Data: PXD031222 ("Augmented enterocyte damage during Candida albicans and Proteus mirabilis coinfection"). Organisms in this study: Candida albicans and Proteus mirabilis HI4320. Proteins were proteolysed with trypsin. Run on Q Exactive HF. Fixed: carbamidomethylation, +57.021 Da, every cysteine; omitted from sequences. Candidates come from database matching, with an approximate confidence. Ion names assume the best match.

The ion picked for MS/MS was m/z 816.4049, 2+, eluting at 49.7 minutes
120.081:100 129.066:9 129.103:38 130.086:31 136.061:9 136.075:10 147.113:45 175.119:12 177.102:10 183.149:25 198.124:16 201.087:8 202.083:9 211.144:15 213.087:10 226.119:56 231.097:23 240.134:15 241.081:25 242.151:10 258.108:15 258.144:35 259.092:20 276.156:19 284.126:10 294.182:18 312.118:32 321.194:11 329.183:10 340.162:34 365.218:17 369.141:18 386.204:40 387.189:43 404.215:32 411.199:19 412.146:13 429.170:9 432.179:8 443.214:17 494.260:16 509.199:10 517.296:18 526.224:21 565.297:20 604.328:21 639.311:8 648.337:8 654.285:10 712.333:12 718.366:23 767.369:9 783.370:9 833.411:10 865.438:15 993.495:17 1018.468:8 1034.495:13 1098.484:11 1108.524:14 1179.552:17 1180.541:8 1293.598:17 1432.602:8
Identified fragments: 120.081 is Imm-F, 129.103 is y1-H2O+, 130.086 is y1-NH3+, 147.113 is y1+, 183.149 is a2+, 198.124 is int(PQ-CO), 202.083 is int(NS), 211.144 is b2+, 226.119 is int(PQ), 242.151 is int(IQ), 258.108 is int(QE), 258.144 is y2-H2O+, 276.156 is y2+, 321.194 is b3-H2O+, 329.183 is int(SIQ), 340.162 is int(PQN), 386.204 is y3-H2O+, 387.189 is y3-NH3+, 404.215 is y3+, 411.199 is int(PQNA), 429.170 is int(QNAD), 517.296 is y4+, 526.224 is int(PQNAD), 604.328 is y5+, 639.311 is b6+, 654.285 is int(PQNADQ), 718.366 is y6+, 767.369 is b7+, 865.438 is y7+, 993.495 is y8+, 1098.484 is b10-NH3+, 1108.524 is y9+, 1179.552 is y10+, 1293.598 is y11+
Proposed peptide: LPQNADQFNSIQEK, probability 0.99
Mods: none | Chemical formula: C70H110N20O25 | Calculated monoisotopic mass: 1630.7951 Da | Intensity explained: 67% | Backbone bonds with an ion: 12 of 13 | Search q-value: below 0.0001 | Source protein: Glutathionylspermidine synthase (PMI2351, B4EW39) | Protein's organism: Proteus mirabilis | Measured neutral mass: 1630.795 Da
Likely also present: EEAGFSNNAM(ox)AEAFK (2+), giving 259.092 is b2+, 294.182 is y2+, 365.218 is y3+, 494.260 is y4+, 565.297 is y5+, 712.333 is y6+, 783.370 is y7+